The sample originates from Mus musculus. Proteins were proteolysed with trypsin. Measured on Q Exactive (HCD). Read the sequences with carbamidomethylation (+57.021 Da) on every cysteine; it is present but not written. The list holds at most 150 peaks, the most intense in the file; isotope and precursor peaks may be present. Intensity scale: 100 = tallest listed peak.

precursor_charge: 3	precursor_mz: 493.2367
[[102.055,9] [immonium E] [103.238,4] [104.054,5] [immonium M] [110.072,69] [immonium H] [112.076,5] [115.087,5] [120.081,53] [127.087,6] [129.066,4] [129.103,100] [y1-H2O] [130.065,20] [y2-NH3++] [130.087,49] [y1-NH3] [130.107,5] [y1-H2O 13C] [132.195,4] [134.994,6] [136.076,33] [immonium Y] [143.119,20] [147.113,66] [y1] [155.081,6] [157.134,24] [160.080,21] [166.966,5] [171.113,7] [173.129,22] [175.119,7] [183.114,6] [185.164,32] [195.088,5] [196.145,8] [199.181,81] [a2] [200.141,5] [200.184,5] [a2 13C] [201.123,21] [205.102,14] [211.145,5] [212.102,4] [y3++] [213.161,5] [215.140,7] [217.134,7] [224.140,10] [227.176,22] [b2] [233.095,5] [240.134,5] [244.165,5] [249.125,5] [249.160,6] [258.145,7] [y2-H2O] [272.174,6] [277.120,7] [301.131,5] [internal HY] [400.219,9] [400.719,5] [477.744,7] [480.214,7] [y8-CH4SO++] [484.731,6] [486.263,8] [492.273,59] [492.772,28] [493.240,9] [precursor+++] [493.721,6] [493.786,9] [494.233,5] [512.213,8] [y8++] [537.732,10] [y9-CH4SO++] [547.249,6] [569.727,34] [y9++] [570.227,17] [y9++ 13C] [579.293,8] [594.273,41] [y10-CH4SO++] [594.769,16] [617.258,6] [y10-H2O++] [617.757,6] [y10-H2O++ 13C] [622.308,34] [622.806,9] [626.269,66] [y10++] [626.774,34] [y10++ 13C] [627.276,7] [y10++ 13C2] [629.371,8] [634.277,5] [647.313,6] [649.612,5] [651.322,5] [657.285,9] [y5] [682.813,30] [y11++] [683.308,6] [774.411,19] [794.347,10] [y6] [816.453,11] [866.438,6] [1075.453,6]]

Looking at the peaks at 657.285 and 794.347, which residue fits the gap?
That is a gap of 137.062, so it matches histidine (H) (residue mass 137.059).

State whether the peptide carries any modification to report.
Yes. Present: oxidation on M10.

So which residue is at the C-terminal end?
Lysine (K).

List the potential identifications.
ILLDNDHYAM[Oxidation]EK (99%)

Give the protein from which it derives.
Lon protease homolog 2, peroxisomal (Lonp2, Q9DBN5), residues 337 to 348.

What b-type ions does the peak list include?
b2.

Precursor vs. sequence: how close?
Error in ppm: -2.4 (calculated m/z 493.2379).

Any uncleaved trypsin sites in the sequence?
No.